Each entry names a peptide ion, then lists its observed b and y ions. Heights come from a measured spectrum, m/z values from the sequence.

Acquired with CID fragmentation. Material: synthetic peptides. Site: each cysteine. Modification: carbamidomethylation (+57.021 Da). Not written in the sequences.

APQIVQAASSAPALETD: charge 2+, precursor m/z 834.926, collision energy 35
(297.156 2) [b3]; (364.135 7) [y3]; (410.240 6) [b4]; (477.219 6) [y4]; (509.308 18) [b5]
(548.256 1) [y5]; (637.367 14) [b6]; (645.309 100) [y6]; (708.404 23) [b7]; (716.346 35) [y7]
(779.441 48) [b8]; (803.378 41) [y8]; (866.473 17) [b9]; (890.410 35) [y9]; (953.505 31) [b10]
(961.447 19) [y10]; (1024.542 70) [b11]; (1032.484 16) [y11]; (1121.595 6) [b12]; (1160.543 22) [y12]
(1192.632 11) [b13]; (1259.611 11) [y13]; (1305.716 26) [b14]; (1434.759 10) [b15]

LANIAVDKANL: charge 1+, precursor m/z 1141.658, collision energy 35
(412.255 3) [b4]; (445.277 8) [y4]; (483.293 4) [b5]; (560.304 27) [y5]; (582.361 21) [b6]
(659.372 6) [y6]; (697.388 13) [b7]; (730.409 9) [y7]; (825.483 22) [b8]; (843.493 4) [y8]
(896.520 100) [b9]; (957.536 11) [y9]; (1010.563 78) [b10]; (1028.573 28) [y10]

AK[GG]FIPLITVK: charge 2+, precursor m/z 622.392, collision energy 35
(246.181 1) [y2]; (314.182 19) [b2]; (347.229 7) [y3]; (392.271 1) [y7++]; (460.313 3) [y4]
(461.251 18) [b3]; (573.397 2) [y5]; (574.335 27) [b4]; (586.874 10) [y9++]; (670.450 52) [y6]
(671.388 13) [b5]; (783.534 27) [y7]; (784.472 10) [b6]; (897.556 8) [b7]; (930.602 100) [y8]
(998.603 3) [b8]; (1097.672 5) [b9]

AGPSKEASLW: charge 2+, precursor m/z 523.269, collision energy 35
(205.097 32) [y1]; (226.119 1) [b3]; (313.151 2) [b4]; (318.181 7) [y2]; (364.682 1) [b8++]
(405.213 5) [y3]; (421.224 4) [b9++]; (441.246 3) [b5]; (459.240 100) [y8++]; (476.250 2) [y4]
(487.751 8) [y9++]; (570.288 1) [b6]; (605.293 2) [y5]; (641.325 10) [b7]; (728.357 9) [b8]
(733.388 3) [y6]; (820.420 2) [y7]; (841.441 73) [b9]; (917.473 1) [y8]

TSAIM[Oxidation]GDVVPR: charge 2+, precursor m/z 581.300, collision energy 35
(175.119 4) [y1]; (189.087 1) [b2]; (260.124 14) [b3]; (272.172 84) [y2]; (371.240 52) [y3]
(373.208 21) [b4]; (395.200 14) [y7++]; (451.742 42) [y8++]; (470.309 25) [y4]; (487.260 51) [y9++]
(520.244 22) [b5]; (530.776 18) [y10++]; (585.336 4) [y5]; (642.357 90) [y6]; (692.292 11) [b7]
(789.392 100) [y7]; (791.360 29) [b8]; (890.429 53) [b9]; (902.476 21) [y8]; (973.514 14) [y9]
(987.482 1) [b10]

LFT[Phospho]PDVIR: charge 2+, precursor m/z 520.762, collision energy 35
(175.119 17) [y1]; (251.653 2) [y4++]; (261.160 30) [b2]; (288.203 11) [y2]; (300.179 1) [y5++]
(387.271 11) [y3]; (390.686 12) [y6++]; (442.174 73) [b3]; (464.220 32) [y7++]; (502.298 73) [y4]
(539.227 2) [b4]; (599.351 100) [y5]; (654.253 22) [b5]; (753.322 2) [b6]; (780.365 46) [y6]
(866.406 3) [b7]; (927.434 5) [y7]

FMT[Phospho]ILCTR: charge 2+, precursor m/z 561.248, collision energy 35
(175.119 5) [y1]; (275.144 3) [y4++]; (276.167 10) [y2]; (279.116 17) [b2]; (331.686 3) [y5++]
(436.197 41) [y3]; (460.130 18) [b3]; (487.714 14) [y7++]; (549.281 100) [y4]; (573.214 3) [b4]
(662.365 23) [y5]; (686.298 5) [b5]; (843.379 32) [y6]; (846.329 2) [b6]; (947.377 1) [b7]
(974.420 3) [y7]

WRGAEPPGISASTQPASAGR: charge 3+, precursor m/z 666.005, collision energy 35
(232.140 1) [y2]; (279.653 3) [y6++]; (303.178 3) [y3]; (390.210 4) [y4]; (394.206 2) [y8++]
(426.212 1) [b8++]; (437.723 2) [y9++]; (461.247 2) [y5]; (471.246 1) [b4]; (473.241 1) [y10++]
(482.754 14) [b9++]; (516.757 9) [y11++]; (526.270 11) [b10++]; (558.299 75) [y6]; (561.788 14) [b11++]
(573.299 2) [y12++]; (600.289 9) [b5]; (601.810 4) [y13++]; (605.304 20) [b12++]; (650.336 1) [y14++]
(655.828 13) [b13++]; (686.358 16) [y7]; (697.342 1) [b6]; (698.863 9) [y15++]; (719.857 100) [b14++]
(768.384 2) [b15++]; (787.406 11) [y8]; (803.902 6) [b16++]; (847.418 7) [b17++]; (851.416 3) [b8]
(874.438 14) [y9]; (882.937 6) [b18++]; (911.448 2) [b19++]; (945.475 3) [y10]; (964.500 8) [b9]
(1032.507 7) [y11]; (1051.532 2) [b10]; (1122.569 3) [b11]; (1438.707 1) [b14]

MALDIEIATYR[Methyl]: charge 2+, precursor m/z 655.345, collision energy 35
(189.135 3) [y1]; (203.085 2) [b2]; (316.169 9) [b3]; (319.187 3) [y5++]; (352.198 29) [y2]
(383.708 3) [y6++]; (431.196 22) [b4]; (440.250 6) [y7++]; (453.246 39) [y3]; (524.283 46) [y4]
(544.280 31) [b5]; (554.306 17) [y9++]; (589.824 6) [y10++]; (637.367 100) [y5]; (673.323 18) [b6]
(766.409 53) [y6]; (786.407 18) [b7]; (857.444 18) [b8]; (879.493 18) [y7]; (958.491 25) [b9]
(994.520 19) [y8]; (1107.604 14) [y9]; (1121.555 4) [b10]; (1178.642 3) [y10]

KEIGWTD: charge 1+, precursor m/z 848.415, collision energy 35
(258.145 6) [b2]; (371.229 18) [b3]; (421.172 6) [y3]; (428.250 11) [b4]; (591.277 28) [y5]
(614.330 100) [b5]; (715.377 53) [b6]; (720.320 8) [y6]

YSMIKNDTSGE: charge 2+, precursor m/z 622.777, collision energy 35
(205.082 8) [y2]; (251.103 16) [b2]; (292.114 12) [y3]; (382.143 16) [b3]; (393.162 8) [y4]
(477.223 4) [b8++]; (495.227 27) [b4]; (497.729 36) [y9++]; (508.189 5) [y5]; (520.740 4) [b9++]
(541.245 16) [y10++]; (549.250 10) [b10++]; (737.365 5) [b6]; (750.326 100) [y7]; (852.392 11) [b7]
(863.411 52) [y8]; (953.440 20) [b8]; (994.451 52) [y9]; (1040.472 25) [b9]; (1081.483 9) [y10]
(1097.493 10) [b10]